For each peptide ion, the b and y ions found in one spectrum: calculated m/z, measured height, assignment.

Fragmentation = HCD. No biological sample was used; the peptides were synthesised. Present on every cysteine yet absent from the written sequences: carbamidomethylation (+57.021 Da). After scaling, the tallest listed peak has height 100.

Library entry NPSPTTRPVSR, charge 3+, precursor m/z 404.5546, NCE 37
175.119 / 27 = y1
212.103 / 14 = b2
229.640 / 6 = y4++
262.151 / 10 = y2
307.690 / 17 = y5++
358.214 / 53 = y6++
361.219 / 6 = y3
408.738 / 83 = y7++
457.264 / 100 = y8++
458.272 / 85 = y4
500.780 / 55 = y9++
549.307 / 13 = y10++
614.373 / 2 = y5
816.469 / 1 = y7

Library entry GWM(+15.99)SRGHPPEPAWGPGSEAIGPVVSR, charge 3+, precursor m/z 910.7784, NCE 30
175.119 / 4 = y1
244.108 / 1 = b2
262.151 / 3 = y2
361.219 / 2 = y3
391.143 / 1 = b3
414.682 / 2 = b7++
463.208 / 7 = b8++
511.735 / 1 = b9++
557.341 / 8 = y5
576.256 / 28 = b10++
584.820 / 17 = y12++
613.330 / 6 = y13++
614.362 / 35 = y6
624.783 / 5 = b11++
660.301 / 24 = b12++
691.298 / 2 = b6
706.370 / 7 = y14++
727.446 / 14 = y7
753.341 / 15 = b13++
781.852 / 20 = b14++
790.415 / 15 = y16++
798.483 / 20 = y8
828.357 / 82 = b7
830.378 / 11 = b15++
858.889 / 2 = b16++
902.405 / 4 = b17++
903.463 / 4 = y18++
925.410 / 3 = b8
927.526 / 10 = y9
951.989 / 100 = y19++
966.926 / 5 = b18++
1002.445 / 5 = b19++
1014.558 / 9 = y10
1049.029 / 1 = y21++
1058.987 / 4 = b20++
1071.579 / 8 = y11
1087.497 / 14 = b21++
1151.505 / 15 = b10
1168.632 / 40 = y12
1225.654 / 55 = y13
1319.595 / 3 = b12
1411.733 / 14 = y14
1482.770 / 3 = y15
1579.823 / 10 = y16

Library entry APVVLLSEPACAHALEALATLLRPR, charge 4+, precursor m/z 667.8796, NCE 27
169.097 / 22 = b2
268.166 / 29 = b3
272.172 / 1 = y2
367.234 / 31 = b4
480.318 / 26 = b5
487.628 / 3 = y13+++
505.827 / 1 = y9++
564.651 / 2 = y15+++
570.348 / 2 = y10++
588.330 / 2 = y16+++
593.402 / 16 = b6
620.681 / 100 = y17+++
626.890 / 4 = y11++
662.409 / 8 = y12++
673.350 / 1 = b13++
680.434 / 3 = b7
692.705 / 75 = y19+++
730.400 / 73 = y20+++
730.938 / 6 = y13++
766.457 / 8 = y14++
768.095 / 55 = y21+++
801.118 / 20 = y22+++
809.477 / 3 = b8
834.140 / 6 = y23+++
846.472 / 9 = y15++
881.991 / 5 = y16++
921.993 / 1 = b18++
930.517 / 72 = y17++
995.039 / 8 = y18++
1038.555 / 28 = y19++
1095.097 / 7 = y20++
1151.639 / 2 = y21++